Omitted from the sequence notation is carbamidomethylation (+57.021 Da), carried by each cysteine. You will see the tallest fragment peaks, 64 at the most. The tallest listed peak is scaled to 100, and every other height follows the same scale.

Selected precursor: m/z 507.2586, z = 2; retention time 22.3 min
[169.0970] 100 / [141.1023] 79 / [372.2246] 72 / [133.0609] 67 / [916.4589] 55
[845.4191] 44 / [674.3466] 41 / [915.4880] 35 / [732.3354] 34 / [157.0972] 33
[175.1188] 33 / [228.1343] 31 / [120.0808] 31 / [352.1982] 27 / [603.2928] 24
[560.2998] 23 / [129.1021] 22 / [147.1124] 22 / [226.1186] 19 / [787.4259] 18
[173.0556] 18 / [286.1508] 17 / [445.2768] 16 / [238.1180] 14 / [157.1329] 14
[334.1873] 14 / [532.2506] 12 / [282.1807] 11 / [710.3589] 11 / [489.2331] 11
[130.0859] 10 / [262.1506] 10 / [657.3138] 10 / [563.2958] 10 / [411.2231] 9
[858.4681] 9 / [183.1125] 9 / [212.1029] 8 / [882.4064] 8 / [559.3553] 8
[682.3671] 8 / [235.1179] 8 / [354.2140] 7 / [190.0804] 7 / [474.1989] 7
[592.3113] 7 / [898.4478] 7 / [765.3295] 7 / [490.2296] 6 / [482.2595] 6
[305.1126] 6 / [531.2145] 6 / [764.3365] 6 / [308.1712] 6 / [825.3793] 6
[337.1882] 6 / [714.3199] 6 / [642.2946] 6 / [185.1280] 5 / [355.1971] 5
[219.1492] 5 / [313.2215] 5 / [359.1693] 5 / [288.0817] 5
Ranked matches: {"PALEACPQK": "99%"}
PTMs: only the fixed ones; Chemical formula: C43H72N12O14S; Calculated monoisotopic mass: 1012.5012 Da; Precursor error: +1.5 ppm; Intensity explained: 49%; Taxon: Escherichia coli; Termini: one end was not made by the enzyme; Stretches of unproven order: P7-Q8
Annotation: y1-H2O+ at 129.1021 | y1-NH3+ at 130.0859 | a2+ at 141.1023 | y1+ at 147.1124 | int. AL-CO at 157.1329 | b2+ at 169.0970 | int. AL at 185.1280 | int. PQ at 226.1186 | b3+ at 282.1807 | y3-H2O+ at 354.2140 | y3-NH3+ at 355.1971 | y3+ at 372.2246 | b4+ at 411.2231 | int. LEAC at 474.1989 | b5+ at 482.2595 | y4+ at 532.2506 | y5+ at 603.2928 | b6+ at 642.2946 | y6-H2O+ at 714.3199 | y6+ at 732.3354 | y7+ at 845.4191 | y8-H2O+ at 898.4478 | y8+ at 916.4589

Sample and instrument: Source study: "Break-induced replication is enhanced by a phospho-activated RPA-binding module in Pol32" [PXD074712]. Organisms in this study: Escherichia coli and Saccharomyces cerevisiae. Sample conditions: material: recombinant Trx-Pol32 RBM (aa 248-264) fusion protein expressed in E. coli; treatment: in vitro kinase reaction with TAP-tagged Cdc7. Digested with trypsin. Spectra were acquired by HCD fragmentation; the instrument was Orbitrap Exploris 480.